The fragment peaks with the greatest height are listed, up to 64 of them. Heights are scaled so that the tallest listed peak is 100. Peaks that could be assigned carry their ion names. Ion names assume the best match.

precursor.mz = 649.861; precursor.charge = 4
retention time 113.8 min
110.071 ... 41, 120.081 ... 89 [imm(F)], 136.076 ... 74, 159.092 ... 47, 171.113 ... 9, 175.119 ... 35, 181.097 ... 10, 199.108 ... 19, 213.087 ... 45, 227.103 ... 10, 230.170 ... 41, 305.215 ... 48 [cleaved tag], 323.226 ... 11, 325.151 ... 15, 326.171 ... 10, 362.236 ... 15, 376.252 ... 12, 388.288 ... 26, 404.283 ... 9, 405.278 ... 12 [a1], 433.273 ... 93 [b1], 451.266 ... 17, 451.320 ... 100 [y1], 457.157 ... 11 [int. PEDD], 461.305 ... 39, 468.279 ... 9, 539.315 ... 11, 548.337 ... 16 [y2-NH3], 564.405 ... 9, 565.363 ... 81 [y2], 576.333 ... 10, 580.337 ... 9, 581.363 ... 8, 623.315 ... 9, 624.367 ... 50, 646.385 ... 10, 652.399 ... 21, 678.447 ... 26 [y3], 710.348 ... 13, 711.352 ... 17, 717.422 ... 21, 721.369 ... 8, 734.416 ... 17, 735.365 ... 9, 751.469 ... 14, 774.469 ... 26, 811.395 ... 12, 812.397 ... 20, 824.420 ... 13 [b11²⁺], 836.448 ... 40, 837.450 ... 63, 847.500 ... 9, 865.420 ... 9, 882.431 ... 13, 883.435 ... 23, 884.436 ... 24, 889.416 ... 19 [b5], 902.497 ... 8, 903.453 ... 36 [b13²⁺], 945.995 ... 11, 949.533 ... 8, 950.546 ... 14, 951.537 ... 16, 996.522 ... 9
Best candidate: (tmtpro)-QPEDDLFDRLNTGILNK(tmtpro) (confidence 0.90)
Intensity explained: 34%
Taxon: Homo sapiens
Measured neutral mass: 2595.415 Da
Residues whose order the peaks leave open: P2-D5, L6-N11, T12-G13
Likely interfering peptide: (tmtpro)-GVYPDLLATSGDYLR (3+, m/z 648.69): y1 175.12, y3 451.27, b2 461.31, y5 623.32, b3 624.37, y6 710.35, y7 811.40, b5 836.45, y8 882.43, b6 949.53

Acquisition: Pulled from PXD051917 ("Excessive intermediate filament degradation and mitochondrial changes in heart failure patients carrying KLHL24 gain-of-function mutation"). Sampled organism(s): Homo sapiens. Protease used: trypsin. Measured on Orbitrap Exploris 480 (HCD).